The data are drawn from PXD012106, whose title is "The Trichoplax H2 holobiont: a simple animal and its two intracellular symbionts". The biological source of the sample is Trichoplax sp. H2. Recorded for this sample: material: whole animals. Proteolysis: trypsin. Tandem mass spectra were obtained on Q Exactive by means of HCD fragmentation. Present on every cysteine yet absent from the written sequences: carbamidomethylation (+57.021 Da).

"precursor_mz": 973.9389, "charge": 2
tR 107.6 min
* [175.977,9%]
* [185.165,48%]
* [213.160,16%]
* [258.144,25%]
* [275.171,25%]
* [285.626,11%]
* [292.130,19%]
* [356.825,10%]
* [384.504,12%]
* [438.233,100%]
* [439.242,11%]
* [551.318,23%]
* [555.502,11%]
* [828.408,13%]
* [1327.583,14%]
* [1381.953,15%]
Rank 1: VIENM(ox)QNNCNYIYQK
Est. probability: 0.90
Alternatives: none
Modified residues: oxidation on M5; Share of listed intensity explained: 75%; Cleavages seen: 4 of 14; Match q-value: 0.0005; From protein: Uncharacterized protein (TRIADDRAFT_21132, B3RNY6); Observed mass: 1945.863 Da; Stretches of unproven order: V1-I2, E3-Y11, Q14-K15
Ions assigned: a2 = 185.165 | b2 = 213.160 | y2-NH3 = 258.144 | y2 = 275.171 | internal YQ = 292.130 | y3 = 438.233 | y4 = 551.318 | y10-NH3 = 1327.583